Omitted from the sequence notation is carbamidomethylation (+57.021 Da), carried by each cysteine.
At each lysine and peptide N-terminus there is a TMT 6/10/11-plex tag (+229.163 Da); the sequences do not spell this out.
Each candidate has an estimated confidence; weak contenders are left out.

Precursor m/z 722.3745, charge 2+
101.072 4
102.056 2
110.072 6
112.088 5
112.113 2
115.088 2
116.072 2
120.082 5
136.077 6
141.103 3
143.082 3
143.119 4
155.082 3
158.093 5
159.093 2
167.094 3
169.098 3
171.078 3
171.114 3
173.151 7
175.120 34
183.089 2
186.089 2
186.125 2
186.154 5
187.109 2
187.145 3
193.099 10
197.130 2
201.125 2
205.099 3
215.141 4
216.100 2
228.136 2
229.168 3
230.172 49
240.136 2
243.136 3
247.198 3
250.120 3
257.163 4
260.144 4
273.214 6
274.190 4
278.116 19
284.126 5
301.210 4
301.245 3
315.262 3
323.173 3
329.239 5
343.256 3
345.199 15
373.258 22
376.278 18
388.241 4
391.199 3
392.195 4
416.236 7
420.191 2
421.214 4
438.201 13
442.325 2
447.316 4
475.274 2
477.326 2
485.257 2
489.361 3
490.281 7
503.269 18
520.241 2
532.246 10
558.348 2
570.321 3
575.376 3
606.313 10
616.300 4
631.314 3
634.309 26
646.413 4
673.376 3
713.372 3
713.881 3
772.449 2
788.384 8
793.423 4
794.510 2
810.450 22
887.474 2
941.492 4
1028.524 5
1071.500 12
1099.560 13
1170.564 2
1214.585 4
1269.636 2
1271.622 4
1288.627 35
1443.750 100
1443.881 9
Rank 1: DASMPGPADVVR
Estimated confidence: 0.99
Also possible: nothing close
PTMs: only the fixed ones
Calculated monoisotopic mass: 1442.7391 Da
Mass error: -3.2 ppm
Intensity explained: 57%
Backbone bonds with an ion: 8 of 11
Organism: Cupriavidus necator
Observed mass: 1442.734 Da
Peak labels: imm. R-NH3 = 112.088, y1-NH3 = 158.093, y1 = 175.120, tag ion = 230.172, y2-NH3 = 257.163, y2 = 274.190, int PAD = 284.126, int PGPA = 323.173, b1 = 345.199, y3 = 373.258, a2 = 388.241, b2 = 416.236, int PGPAD = 438.201, a3 = 475.274, b3-H2O = 485.257, b3 = 503.269, a4 = 606.313, b4-H2O = 616.300, b4 = 634.309, parent-H2O^2 = 713.372, b6 = 788.384, y8-NH3 = 793.423, y8 = 810.450, y9 = 941.492, y10 = 1028.524, b9 = 1071.500, y11 = 1099.560, b10 = 1170.564, b11 = 1269.636, parent = 1443.750

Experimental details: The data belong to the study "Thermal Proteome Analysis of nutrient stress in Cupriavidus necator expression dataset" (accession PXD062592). The sample is from Cupriavidus necator H16. Sample details: strain: H16; material: cells. Protease: trypsin. Acquisition instrument: Q Exactive. Where isotope peaks gave a fragment's charge, it was converted to its singly charged m/z.